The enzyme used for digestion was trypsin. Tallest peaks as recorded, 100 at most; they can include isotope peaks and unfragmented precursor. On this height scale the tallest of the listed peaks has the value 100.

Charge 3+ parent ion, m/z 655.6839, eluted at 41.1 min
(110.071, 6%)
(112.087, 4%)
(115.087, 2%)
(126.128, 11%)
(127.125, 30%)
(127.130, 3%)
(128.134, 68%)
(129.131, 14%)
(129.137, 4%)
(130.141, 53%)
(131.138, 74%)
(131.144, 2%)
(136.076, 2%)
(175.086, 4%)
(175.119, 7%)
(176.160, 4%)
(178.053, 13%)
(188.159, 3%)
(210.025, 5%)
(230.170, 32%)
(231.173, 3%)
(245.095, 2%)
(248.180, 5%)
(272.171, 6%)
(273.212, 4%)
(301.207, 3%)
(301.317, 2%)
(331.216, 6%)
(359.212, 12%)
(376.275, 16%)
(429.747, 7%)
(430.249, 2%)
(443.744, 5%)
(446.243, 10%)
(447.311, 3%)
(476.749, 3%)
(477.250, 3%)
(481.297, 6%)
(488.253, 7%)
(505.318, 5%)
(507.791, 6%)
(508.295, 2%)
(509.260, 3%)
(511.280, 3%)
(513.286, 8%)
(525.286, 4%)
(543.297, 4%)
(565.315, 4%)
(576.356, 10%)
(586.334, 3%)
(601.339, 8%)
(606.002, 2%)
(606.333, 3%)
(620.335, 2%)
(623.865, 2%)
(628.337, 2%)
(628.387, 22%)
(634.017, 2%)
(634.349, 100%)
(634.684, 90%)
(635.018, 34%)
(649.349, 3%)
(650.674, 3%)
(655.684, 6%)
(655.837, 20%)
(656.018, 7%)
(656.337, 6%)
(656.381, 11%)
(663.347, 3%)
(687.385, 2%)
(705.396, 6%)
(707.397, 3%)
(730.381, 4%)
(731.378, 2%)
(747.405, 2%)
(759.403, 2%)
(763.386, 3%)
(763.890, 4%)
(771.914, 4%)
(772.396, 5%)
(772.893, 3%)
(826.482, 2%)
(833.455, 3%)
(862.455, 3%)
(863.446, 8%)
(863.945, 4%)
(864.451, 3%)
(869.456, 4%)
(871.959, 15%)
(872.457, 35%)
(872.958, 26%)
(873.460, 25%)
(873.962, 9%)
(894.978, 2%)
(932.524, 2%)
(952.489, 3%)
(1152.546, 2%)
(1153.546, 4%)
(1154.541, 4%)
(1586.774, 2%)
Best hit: (tmt)-EEIERM(ox)VQEAEK(tmt) 99%
Mods: a TMT 6/10/11-plex tag on the N-terminus, oxidation on M6 and a TMT 6/10/11-plex tag on K12 | Molecular formula: C77[13C]8H143N19[15N]2O29S | Matched intensity: 61% | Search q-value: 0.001 | Protein's organism: Homo sapiens | Precursor neutral mass: 1964.030 Da | Stretches of unproven order: none
Fragment assignments:
y1 376.275
y2 505.318
y3 576.356
y4 705.396
y5 833.455
y6 932.524
b1 359.212
b2 488.253
b3 601.339
b4 730.381
b5++ 443.744
y4-H2O 687.385
b5-NH3 869.456
a1 331.216
precursor-CH4SO+++ 634.349
precursor+++ 655.684
imm. R-NH3 112.087
cleaved tag 230.170
reporter 126.128
reporter 127.125
reporter 127.130
reporter 128.134
reporter 129.131
reporter 129.137
reporter 130.141
reporter 131.138
reporter 131.144
cleaved tag iso1 231.173
precursor-CH4SO+++ iso1 634.684
precursor-CH4SO+++ iso2 635.018
precursor+++ iso1 656.018
b4 iso1 731.378